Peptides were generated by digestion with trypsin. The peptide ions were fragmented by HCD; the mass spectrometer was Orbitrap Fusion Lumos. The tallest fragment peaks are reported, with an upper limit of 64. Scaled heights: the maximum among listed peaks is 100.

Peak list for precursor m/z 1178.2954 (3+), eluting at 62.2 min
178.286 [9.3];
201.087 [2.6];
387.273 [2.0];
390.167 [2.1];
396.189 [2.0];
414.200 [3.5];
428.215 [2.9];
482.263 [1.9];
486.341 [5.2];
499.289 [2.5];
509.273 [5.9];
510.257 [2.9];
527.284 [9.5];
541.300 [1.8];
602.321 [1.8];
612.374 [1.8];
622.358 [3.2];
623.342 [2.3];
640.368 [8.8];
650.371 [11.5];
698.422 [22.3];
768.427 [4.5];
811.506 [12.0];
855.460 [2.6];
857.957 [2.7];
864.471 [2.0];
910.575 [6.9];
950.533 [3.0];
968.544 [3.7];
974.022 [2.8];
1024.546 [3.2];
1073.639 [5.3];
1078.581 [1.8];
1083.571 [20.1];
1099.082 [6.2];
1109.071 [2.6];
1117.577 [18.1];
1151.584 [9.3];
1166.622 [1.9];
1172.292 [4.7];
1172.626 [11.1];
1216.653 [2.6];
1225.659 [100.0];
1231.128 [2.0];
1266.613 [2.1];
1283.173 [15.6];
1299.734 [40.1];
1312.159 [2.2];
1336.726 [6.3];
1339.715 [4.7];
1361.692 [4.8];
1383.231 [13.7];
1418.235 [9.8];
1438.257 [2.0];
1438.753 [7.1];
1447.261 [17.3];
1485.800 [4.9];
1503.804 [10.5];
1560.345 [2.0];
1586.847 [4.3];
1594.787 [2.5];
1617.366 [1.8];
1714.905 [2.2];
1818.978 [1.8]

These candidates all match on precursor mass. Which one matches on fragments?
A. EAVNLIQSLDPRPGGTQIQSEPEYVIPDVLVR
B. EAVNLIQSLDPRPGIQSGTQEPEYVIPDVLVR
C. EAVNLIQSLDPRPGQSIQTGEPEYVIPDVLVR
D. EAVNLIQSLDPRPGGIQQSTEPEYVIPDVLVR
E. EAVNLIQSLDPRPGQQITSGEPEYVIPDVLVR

Best fit: C

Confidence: very strong, 99%
Peak identities: 1225.659 is y22++ | 1299.734 is y11 | 698.422 is y6 | 1083.571 is b10 | 1117.577 is b21++ | 1447.261 is y26++ | 1283.173 is y23++ | 1383.231 is y25++ | 811.506 is y7 | 650.371 is y11++ | 1172.626 is precursor-NH3+++ | 1503.804 is y27++ | 1418.235 is b26++ | 527.284 is b5 | 640.368 is b6 | 1438.753 is y26-NH3++ | 910.575 is y8 | 1336.726 is b12 | 1099.082 is y20++ | 509.273 is b5-H2O | 1073.639 is y9 | 486.341 is y4 | 1485.800 is y13 | 1361.692 is b25++ | 1172.292 is precursor-H2O+++ | 1339.715 is y24++ | 768.427 is b7 | 1586.847 is y14 | 968.544 is b9 | 414.200 is b4 | 622.358 is b6-H2O | 1024.546 is b19++ | 950.533 is b9-H2O | 510.257 is b5-NH3 | 974.022 is b18++ | 857.957 is y15++ | 1109.071 is b21-NH3++ | 201.087 is b2 | 855.460 is b8 | 1216.653 is y22-H2O++ | 499.289 is a5 | 623.342 is b6-NH3 | 1312.159 is b24++ | 1714.905 is y15 | 390.167 is internal PEY | 387.273 is y3 | 1438.257 is y26-H2O++ | 1560.345 is y28++ | 396.189 is b4-H2O | 1617.366 is y29++ | 1818.978 is b17 | 602.321 is internal PEYVI | 1078.581 is y29+++ | 612.374 is a6